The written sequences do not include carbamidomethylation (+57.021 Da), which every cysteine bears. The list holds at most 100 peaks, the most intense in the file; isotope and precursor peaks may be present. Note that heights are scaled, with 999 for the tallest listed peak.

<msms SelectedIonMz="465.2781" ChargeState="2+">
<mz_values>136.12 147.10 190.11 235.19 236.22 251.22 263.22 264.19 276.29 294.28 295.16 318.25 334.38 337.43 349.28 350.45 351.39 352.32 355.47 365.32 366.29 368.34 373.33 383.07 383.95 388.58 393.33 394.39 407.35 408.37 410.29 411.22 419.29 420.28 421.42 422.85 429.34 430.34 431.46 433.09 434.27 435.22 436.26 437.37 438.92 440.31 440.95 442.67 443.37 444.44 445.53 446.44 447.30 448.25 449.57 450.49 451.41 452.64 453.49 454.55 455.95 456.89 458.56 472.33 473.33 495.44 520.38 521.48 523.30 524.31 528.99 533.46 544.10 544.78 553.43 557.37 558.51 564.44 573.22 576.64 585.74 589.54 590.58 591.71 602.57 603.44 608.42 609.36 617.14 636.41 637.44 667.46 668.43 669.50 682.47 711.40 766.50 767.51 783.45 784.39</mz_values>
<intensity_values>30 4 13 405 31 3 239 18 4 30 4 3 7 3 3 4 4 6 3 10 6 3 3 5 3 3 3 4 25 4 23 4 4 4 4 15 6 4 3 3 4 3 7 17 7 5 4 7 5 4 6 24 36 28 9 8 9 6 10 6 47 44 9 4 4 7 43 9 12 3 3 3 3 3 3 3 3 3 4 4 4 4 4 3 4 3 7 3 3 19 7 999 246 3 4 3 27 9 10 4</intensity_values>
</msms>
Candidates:
1) YVFILFK (99%)
Mods: none | Formula: C50H72N8O9 | Monoisotopic mass: 928.5422 Da | Error: -0.6 ppm | Cleavages seen: 5 of 6 | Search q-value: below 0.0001 | Measured neutral mass: 928.542 Da | Stretches of unproven order: F6-K7
Fragment assignments: 235.19 a_2; 263.22 b_2; 294.28 y_2; 407.35 y_3; 408.37 y_3 isotope; 410.29 b_3; 411.22 b_3 isotope; 520.38 y_4; 521.48 y_4 isotope; 667.46 y_5; 668.43 y_5 isotope; 766.50 y_6; 767.51 y_6 isotope

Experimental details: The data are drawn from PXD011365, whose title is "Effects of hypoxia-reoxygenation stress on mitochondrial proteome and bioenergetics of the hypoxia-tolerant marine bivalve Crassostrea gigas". Taxon: Magallana gigas. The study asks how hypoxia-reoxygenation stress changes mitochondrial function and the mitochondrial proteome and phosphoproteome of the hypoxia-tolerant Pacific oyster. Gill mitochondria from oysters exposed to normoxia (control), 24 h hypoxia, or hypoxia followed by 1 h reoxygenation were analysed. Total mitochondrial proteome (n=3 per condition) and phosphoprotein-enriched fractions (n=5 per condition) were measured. Conditions of this sample: material: gill mitochondria; extract: phosphoprotein-enriched mitochondrial proteins. The protease used was trypsin. Fragment m/z values are accurate only to about 0.5.